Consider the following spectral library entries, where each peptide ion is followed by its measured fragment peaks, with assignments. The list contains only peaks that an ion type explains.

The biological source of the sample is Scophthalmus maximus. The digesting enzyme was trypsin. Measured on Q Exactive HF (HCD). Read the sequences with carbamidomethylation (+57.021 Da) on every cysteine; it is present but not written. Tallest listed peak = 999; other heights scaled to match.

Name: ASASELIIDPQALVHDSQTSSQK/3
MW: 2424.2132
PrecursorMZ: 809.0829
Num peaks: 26
110.07 89 immonium H
129.10 130 y1-H2O
159.08 115 b2
212.10 209 b3-H2O
217.08 82 int SE
227.18 108 int LI
330.17 111 int SEL
401.20 75 int ASEL
428.18 136 b5-H2O
446.19 107 b5
541.26 165 b6-H2O
559.27 167 b6
672.36 94 b7
763.38 999 y14 2+
765.38 135 y7
820.90 413 y15 2+
877.44 594 y16 2+
880.40 119 y8
933.98 429 y17 2+
990.53 293 y18 2+
1017.46 272 y9
1098.57 78 y20 2+
1116.53 169 y10
1300.66 75 y12
1525.77 94 y14
1526.77 103 y14 iso1
Probability correct: 99%

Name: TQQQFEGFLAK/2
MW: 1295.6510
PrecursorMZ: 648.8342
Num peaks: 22
120.08 398 immonium F
129.10 318 y1-H2O
130.09 152 y1-NH3
147.11 402 y1
202.12 111 a2
212.10 137 b2-H2O
218.15 272 y2
230.11 999 b2
257.12 176 int QQ
331.23 169 y3
358.17 133 b3
525.28 303 y9-H2O 2+
535.33 383 y5
589.31 208 y10-H2O 2+
639.82 154 precursor-H2O 2+
664.37 315 y6
811.43 638 y7
939.49 460 y8
1049.54 136 y9-H2O
1050.53 519 y9-NH3
1067.55 814 y9
1178.59 108 y10-NH3
Probability correct: 99%